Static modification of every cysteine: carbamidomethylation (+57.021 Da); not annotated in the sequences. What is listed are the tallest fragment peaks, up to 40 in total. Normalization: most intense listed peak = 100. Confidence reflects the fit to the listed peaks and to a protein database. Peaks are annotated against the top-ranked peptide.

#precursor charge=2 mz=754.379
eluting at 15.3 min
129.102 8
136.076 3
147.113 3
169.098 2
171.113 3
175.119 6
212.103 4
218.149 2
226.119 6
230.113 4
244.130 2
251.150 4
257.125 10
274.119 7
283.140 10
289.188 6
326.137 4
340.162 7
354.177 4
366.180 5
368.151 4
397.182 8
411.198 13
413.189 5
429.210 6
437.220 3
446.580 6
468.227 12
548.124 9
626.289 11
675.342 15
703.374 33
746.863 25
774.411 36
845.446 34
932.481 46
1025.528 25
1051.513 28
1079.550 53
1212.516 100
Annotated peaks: 147.11 = y1 | 218.15 = y2 | 289.19 = y3 | 703.37 = y9 | 774.41 = y10 | 845.45 = y11 | 932.48 = y12 | 1079.55 = y13 | 257.13 = b3 | 429.21 = b5 | 129.10 = y1-H2O | 340.16 = b4-H2O | 411.20 = b5-H2O | 212.10 = QT-H2O internal | 230.11 = QT internal
Candidate peptides:
- AGQTAFSAAGGAASAAAK (confident, 99%)
Modifications: none
Chemical formula: C63H102N20O23
Matched intensity: 46%
Species: Chlamydomonas reinhardtii

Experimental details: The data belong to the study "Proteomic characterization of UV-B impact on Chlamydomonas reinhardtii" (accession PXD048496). Sample from Chlamydomonas reinhardtii. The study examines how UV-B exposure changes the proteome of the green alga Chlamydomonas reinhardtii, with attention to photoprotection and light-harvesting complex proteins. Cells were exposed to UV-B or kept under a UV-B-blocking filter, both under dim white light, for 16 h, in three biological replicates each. Sample details: material: cells, membrane-enriched pellet; treatment: UV-B; time: 16 h; medium: High Salt Medium. Peptides were produced with trypsin as the protease. Analysis was carried out on Q Exactive HF.